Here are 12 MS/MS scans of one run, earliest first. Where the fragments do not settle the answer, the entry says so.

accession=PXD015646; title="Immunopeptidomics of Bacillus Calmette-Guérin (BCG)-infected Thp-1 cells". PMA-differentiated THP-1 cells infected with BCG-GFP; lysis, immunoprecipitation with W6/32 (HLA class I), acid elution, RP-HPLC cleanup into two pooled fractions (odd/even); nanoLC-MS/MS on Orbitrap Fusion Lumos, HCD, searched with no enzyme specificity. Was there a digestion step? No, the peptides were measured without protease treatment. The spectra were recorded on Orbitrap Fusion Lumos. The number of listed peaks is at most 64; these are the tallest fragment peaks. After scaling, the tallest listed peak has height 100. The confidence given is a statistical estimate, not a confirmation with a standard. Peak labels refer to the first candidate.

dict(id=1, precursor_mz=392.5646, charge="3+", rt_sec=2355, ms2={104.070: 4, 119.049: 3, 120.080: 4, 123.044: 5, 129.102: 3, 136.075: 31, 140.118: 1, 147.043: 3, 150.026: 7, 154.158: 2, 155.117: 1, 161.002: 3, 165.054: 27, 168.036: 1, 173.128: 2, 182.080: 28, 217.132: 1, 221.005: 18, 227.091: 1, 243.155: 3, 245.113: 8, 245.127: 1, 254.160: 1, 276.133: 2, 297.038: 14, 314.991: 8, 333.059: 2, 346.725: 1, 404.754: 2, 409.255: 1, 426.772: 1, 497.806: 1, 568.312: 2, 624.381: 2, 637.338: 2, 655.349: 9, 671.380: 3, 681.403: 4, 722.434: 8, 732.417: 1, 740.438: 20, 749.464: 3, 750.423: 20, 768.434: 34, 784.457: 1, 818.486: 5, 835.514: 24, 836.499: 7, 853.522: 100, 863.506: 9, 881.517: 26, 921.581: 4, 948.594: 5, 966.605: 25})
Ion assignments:
* 182.080 = y1+ +Y
* 624.381 = b6+
* 681.403 = b7+ +G
* 768.434 = b8+ +S
* 881.517 = b9+ +L
* 497.806 = b10++ +I
* 750.423 = b8-H2O+
* 863.506 = b9-H2O+
* 740.438 = a8+
* 853.522 = a9+
* 136.075 = Y immonium
Leading candidate: VPAVRTGSLIY
ID confidence: 0.95
Modified residues: none; Precursor error: +0.8 ppm; Cleavages seen: 5 of 10; Order not shown by the fragments: V1-T6

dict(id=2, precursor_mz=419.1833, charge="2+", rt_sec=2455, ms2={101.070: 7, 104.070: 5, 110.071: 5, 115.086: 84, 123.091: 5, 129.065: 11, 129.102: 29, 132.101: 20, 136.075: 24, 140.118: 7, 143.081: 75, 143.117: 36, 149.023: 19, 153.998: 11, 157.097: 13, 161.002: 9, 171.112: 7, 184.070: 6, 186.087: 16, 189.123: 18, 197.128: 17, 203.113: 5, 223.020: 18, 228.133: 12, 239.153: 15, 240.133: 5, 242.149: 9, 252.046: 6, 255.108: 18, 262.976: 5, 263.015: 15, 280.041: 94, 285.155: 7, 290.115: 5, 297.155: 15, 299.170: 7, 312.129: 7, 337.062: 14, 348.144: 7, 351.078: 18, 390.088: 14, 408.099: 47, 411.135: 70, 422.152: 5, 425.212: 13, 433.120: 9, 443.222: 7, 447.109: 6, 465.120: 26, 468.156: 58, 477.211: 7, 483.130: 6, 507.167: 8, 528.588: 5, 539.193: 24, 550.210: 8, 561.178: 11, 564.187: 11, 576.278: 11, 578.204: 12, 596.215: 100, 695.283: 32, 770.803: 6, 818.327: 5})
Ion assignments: -
Leading candidate: no confident match

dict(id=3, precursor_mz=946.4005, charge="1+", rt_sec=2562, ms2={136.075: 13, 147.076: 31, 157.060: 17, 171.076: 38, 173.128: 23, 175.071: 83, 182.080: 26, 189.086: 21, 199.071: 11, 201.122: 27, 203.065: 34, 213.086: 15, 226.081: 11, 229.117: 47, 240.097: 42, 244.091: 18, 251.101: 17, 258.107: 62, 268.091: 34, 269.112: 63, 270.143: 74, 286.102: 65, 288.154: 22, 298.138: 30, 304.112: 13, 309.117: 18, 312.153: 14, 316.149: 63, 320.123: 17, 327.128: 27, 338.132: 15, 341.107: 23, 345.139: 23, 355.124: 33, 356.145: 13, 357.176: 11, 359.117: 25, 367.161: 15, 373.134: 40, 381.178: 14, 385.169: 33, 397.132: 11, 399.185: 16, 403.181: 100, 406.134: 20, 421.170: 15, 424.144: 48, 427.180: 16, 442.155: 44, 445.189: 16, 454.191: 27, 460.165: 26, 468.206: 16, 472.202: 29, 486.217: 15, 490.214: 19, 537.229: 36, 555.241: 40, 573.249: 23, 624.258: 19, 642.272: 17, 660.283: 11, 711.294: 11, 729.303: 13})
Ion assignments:
* 182.080 = y1+ +Y
* 269.112 = y2+ +S
* 356.145 = y3+ +S
* 175.071 = b2+ +SS
* 288.154 = b3+ +I
* 403.181 = b4+ +D
* 490.214 = b5+ +S
* 251.101 = y2-H2O+
* 338.132 = y3-H2O+
* 385.169 = b4-H2O+
* 472.202 = b5-H2O+
* 573.249 = b6-H2O+
* 660.283 = b7-H2O+
* 147.076 = a2+
* 286.102 = DST-H2O internal
* 298.138 = SID-H2O internal
* 304.112 = DST internal
* 316.149 = SID internal
* 136.075 = Y immonium
Leading candidate: SSIDSTSSY
ID confidence: 0.95
Modified residues: none; Precursor error: +0.5 ppm; Cleavages seen: 7 of 8; Order not shown by the fragments: none

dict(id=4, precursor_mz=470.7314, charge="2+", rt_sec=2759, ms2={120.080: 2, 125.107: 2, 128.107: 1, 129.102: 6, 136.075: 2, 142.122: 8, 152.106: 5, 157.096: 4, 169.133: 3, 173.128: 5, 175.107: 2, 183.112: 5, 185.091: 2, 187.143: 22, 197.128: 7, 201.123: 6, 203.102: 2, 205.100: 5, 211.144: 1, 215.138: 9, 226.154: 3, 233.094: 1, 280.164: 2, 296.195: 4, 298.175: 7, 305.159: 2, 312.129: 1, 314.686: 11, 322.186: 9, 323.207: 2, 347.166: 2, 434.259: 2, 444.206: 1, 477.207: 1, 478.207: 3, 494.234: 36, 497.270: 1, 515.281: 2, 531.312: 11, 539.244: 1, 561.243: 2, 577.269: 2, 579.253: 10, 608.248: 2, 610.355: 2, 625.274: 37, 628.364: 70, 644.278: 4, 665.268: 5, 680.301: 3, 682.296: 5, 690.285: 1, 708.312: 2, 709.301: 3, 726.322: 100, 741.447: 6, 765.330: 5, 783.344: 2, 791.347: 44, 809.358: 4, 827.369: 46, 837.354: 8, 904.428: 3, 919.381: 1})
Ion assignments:
* 322.186 = y2+ +RF
* 494.234 = y4+ +GD
* 625.274 = y5+ +M
* 726.322 = y6+ +T
* 827.369 = y7+ +T
* 215.138 = b2+ +LT
* 305.159 = y2-NH3+
* 477.207 = y4-NH3+
* 608.248 = y5-NH3+
* 708.312 = y6-H2O+
* 709.301 = y6-NH3+
* 809.358 = y7-H2O+
* 197.128 = b2-H2O+
* 298.175 = b3-H2O+
* 187.143 = a2+
* 175.107 = TT-CO internal
* 185.091 = TT-H2O internal
* 203.102 = TT internal
* 205.100 = TM-CO internal
* 233.094 = TM internal
* 120.080 = F immonium
Leading candidate: LTTMGDRF
ID confidence: 0.95
Modified residues: none; Precursor error: -0.2 ppm; Cleavages seen: 5 of 7; Order not shown by the fragments: G5-D6, R7-F8

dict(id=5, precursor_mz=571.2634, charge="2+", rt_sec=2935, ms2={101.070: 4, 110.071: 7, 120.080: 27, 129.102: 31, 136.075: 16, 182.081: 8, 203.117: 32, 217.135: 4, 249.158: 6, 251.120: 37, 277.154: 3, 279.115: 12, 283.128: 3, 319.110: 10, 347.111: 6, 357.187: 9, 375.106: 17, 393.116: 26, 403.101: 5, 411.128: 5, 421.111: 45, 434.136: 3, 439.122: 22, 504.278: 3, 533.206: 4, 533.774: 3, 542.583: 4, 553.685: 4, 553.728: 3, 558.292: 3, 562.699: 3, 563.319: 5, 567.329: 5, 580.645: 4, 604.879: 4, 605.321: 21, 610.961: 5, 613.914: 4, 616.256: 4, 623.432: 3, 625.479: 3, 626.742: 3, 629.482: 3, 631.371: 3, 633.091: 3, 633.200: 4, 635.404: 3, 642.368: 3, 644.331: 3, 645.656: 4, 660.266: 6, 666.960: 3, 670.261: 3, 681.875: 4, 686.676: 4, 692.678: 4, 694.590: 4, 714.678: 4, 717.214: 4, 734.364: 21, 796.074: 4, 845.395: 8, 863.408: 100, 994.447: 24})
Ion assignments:
* 504.278 = y4+
* 605.321 = y5+ +T
* 734.364 = y6+ +E
* 863.408 = y7+ +E
* 994.447 = y8+ +M
* 279.115 = b2+ +FM
* 845.395 = y7-H2O+
* 251.120 = a2+
* 120.080 = F immonium
Leading candidate: FMEETERSL
ID confidence: 0.98
Modified residues: none; Precursor error: +0.1 ppm; Cleavages seen: 5 of 8; Order not shown by the fragments: E6-L9

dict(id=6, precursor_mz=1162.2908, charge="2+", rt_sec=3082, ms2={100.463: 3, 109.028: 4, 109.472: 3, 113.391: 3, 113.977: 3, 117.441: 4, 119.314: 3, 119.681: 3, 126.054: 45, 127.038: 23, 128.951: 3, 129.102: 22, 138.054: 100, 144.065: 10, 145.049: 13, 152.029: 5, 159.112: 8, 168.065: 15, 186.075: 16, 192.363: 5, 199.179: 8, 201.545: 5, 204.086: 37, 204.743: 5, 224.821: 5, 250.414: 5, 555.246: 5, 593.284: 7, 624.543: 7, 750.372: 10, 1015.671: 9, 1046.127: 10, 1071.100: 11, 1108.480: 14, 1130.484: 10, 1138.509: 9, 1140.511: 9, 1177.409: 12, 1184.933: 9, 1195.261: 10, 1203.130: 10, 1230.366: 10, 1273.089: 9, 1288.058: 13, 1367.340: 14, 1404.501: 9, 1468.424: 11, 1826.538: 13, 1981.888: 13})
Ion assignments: -
Leading candidate: unidentified

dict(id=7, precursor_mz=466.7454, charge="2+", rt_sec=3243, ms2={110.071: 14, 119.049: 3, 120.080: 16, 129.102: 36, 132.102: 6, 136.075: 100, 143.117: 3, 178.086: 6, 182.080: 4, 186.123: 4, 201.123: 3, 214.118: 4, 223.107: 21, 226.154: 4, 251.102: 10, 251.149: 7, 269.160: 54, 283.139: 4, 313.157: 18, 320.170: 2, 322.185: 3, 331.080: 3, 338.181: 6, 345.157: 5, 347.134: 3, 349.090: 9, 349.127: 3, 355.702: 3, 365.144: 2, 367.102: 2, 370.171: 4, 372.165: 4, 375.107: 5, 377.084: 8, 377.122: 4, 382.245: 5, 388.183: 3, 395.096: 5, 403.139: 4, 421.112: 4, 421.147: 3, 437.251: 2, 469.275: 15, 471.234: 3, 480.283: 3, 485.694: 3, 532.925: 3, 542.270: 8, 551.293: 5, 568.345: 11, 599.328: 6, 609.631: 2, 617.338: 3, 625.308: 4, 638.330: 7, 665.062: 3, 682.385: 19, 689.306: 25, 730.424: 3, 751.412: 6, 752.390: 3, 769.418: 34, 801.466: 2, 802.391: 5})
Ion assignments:
* 132.102 = y1+ +L
* 269.160 = y2+ +H
* 382.245 = y3+ +I
* 469.275 = y4+ +S
* 568.345 = y5+ +V
* 682.385 = y6+ +N
* 769.418 = y7+ +S
* 251.102 = b2+ +YS
* 365.144 = b3+ +N
* 251.149 = y2-H2O+
* 751.412 = y7-H2O+
* 752.390 = y7-NH3+
* 347.134 = b3-H2O+
* 223.107 = a2+
* 186.123 = NV-CO internal
* 201.123 = SI internal
* 214.118 = NV internal
* 320.170 = SIH-H2O internal
* 338.181 = SIH internal
* 388.183 = SNVS internal
* 437.251 = VSIH internal
* 110.071 = H immonium
* 136.075 = Y immonium
Leading candidate: YSNVSIHL
ID confidence: 0.99
Modified residues: none; Precursor error: -0.1 ppm; Cleavages seen: 7 of 7; Order not shown by the fragments: none

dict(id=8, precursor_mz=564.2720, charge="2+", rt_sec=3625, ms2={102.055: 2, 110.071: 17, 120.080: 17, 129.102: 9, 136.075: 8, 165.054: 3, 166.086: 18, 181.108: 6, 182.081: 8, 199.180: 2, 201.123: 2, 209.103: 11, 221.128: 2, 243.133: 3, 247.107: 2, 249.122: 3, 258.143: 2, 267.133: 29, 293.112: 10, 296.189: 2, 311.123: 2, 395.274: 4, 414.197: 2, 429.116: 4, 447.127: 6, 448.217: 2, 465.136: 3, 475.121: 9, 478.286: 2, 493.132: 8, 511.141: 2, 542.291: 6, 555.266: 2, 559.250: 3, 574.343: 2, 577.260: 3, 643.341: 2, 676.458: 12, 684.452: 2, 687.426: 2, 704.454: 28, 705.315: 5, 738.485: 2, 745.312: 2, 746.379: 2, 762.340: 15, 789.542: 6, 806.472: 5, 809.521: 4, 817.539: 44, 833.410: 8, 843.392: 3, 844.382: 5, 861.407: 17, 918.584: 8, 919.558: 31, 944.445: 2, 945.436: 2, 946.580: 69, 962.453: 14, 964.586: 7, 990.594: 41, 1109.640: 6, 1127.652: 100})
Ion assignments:
* 166.086 = y1+ +F
* 267.133 = y2+ +T
* 448.217 = b4+
* 577.260 = b5+ +E
* 705.315 = b6+ +Q
* 762.340 = b7+ +G
* 861.407 = b8+ +V
* 962.453 = b9+ +T
* 249.122 = y2-H2O+
* 559.250 = b5-H2O+
* 745.312 = b7-NH3+
* 843.392 = b8-H2O+
* 844.382 = b8-NH3+
* 944.445 = b9-H2O+
* 945.436 = b9-NH3+
* 833.410 = a8+
* 555.266 = prec-H2O++
* 258.143 = GVT internal
* 414.197 = EQGV internal
* 102.055 = E immonium
* 120.080 = F immonium
Leading candidate: DGFKEQGVTF
ID confidence: 0.98
Modified residues: none; Precursor error: -0.0 ppm; Cleavages seen: 6 of 9; Order not shown by the fragments: D1-K4
Likely interfering peptide: HAIRLLLEY, charge 2, m/z 564.33; its peaks: y1+ 182.081, b2+ 209.103, y2+ 311.123, b4+ 478.286, b6+ 704.454, y6+ 806.472, b7+ 817.539, y7+ 919.558, b8+ 946.580, y8+ 990.594

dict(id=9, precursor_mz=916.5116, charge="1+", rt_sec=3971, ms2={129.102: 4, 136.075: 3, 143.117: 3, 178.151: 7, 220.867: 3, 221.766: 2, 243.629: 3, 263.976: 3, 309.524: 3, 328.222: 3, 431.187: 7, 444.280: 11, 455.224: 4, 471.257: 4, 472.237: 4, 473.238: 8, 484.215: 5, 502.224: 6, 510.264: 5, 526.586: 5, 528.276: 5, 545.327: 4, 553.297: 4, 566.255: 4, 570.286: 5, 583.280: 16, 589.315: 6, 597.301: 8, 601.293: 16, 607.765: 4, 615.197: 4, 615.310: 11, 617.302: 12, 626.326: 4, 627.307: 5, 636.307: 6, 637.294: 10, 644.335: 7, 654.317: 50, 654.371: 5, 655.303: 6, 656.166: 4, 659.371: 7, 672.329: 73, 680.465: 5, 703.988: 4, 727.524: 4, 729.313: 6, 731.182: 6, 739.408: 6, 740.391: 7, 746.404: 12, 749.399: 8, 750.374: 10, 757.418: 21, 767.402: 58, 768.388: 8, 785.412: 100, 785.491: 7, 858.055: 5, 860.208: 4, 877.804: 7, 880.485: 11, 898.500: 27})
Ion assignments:
* 444.280 = y4+
* 545.327 = y5+ +T
* 659.371 = y7+ +GG
* 746.404 = y8+ +S
* 473.238 = b6+
* 601.293 = b7+ +Q
* 672.329 = b8+ +A
* 785.412 = b9+ +L
* 455.224 = b6-H2O+
* 583.280 = b7-H2O+
* 654.317 = b8-H2O+
* 655.303 = b8-NH3+
* 767.402 = b9-H2O+
* 768.388 = b9-NH3+
* 143.117 = a2+
* 644.335 = a8+
* 757.418 = a9+
* 898.500 = prec-H2O+
Leading candidate: GLSGGTQALL
ID confidence: 0.98
Modified residues: none; Precursor error: +1.9 ppm; Cleavages seen: 7 of 9; Order not shown by the fragments: G1-L2

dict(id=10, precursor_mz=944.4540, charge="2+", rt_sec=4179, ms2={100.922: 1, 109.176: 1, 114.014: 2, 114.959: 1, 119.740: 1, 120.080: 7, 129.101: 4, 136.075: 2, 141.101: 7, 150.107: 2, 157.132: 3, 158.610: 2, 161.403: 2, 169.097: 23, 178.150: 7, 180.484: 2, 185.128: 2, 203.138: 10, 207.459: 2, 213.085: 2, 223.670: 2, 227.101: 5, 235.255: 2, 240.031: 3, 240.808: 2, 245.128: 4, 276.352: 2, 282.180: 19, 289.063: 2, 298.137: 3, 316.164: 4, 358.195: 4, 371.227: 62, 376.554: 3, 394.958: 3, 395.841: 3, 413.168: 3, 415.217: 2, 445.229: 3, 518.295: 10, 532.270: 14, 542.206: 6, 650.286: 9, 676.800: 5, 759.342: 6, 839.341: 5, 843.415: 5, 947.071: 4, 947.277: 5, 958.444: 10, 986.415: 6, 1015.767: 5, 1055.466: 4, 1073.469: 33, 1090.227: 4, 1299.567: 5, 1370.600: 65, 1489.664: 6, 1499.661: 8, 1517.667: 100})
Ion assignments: -
Leading candidate: no peptide assigned

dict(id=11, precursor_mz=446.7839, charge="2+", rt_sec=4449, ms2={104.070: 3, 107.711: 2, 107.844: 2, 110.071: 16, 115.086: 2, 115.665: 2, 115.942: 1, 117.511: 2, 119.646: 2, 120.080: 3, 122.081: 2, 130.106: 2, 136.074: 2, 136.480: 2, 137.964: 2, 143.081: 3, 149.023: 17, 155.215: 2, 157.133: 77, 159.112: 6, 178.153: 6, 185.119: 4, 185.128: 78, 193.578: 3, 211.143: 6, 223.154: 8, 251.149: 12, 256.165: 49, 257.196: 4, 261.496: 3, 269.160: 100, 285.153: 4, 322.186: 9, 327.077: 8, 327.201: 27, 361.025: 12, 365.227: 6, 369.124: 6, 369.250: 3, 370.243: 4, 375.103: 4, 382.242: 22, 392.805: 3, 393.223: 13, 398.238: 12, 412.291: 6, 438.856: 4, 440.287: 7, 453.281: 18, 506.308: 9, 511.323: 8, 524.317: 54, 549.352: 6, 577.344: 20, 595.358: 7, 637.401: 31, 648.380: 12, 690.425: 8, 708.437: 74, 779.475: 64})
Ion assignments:
* 524.317 = y5+
* 637.401 = y6+ +L
* 708.437 = y7+ +A
* 779.475 = y8+ +A
* 185.128 = b2+ +LA
* 256.165 = b3+ +A
* 369.250 = b4+ +L
* 506.308 = b5+ +H
* 577.344 = b6+ +A
* 648.380 = b7+ +A
* 157.133 = a2+
* 549.352 = a6+
* 115.086 = AA-CO internal
* 143.081 = AA internal
* 223.154 = LH-CO internal
* 251.149 = LH internal
* 322.186 = ALH internal
* 393.223 = AALH internal
* 110.071 = H immonium
Leading candidate: LAALHAALL
ID confidence: 0.70
Lower-ranked matches: LAALLHAIA, 0.20; IAAIIGVHV, 0.10

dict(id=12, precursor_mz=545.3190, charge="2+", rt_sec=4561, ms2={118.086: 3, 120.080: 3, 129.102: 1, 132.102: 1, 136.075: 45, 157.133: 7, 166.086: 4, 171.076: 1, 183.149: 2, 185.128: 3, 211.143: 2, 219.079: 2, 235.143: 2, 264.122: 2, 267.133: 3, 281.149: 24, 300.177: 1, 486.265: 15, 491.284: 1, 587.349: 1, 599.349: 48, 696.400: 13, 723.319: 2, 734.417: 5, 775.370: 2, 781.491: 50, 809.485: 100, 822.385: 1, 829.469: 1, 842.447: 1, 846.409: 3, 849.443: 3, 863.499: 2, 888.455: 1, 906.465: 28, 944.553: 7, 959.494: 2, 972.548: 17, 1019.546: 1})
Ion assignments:
* 118.086 = y1+ +V
* 281.149 = y2+ +Y
* 491.284 = y4+ +PI
* 486.265 = b4+
* 599.349 = b5+ +L
* 300.177 = b5++
* 696.400 = b6+ +P
* 809.485 = b7+ +I
* 972.548 = b8+ +Y
* 781.491 = a7+
* 944.553 = a8+
* 183.149 = LP-CO internal
* 211.143 = LP internal
* 136.075 = Y immonium
Leading candidate: RTLDLPIYV
ID confidence: 0.90
Modified residues: none; Precursor error: +0.4 ppm; Cleavages seen: 5 of 8; Order not shown by the fragments: R1-D4
Likely interfering peptide: ALGDFDRALL, charge 2, m/z 545.80; its peaks: y1+ 132.102, b2+ 185.128, y5+ 587.349, y6+ 734.417, b7+ 775.370, b8+ 846.409, y7+ 849.443, y8+ 906.465, b9+ 959.494, y9+ 1019.546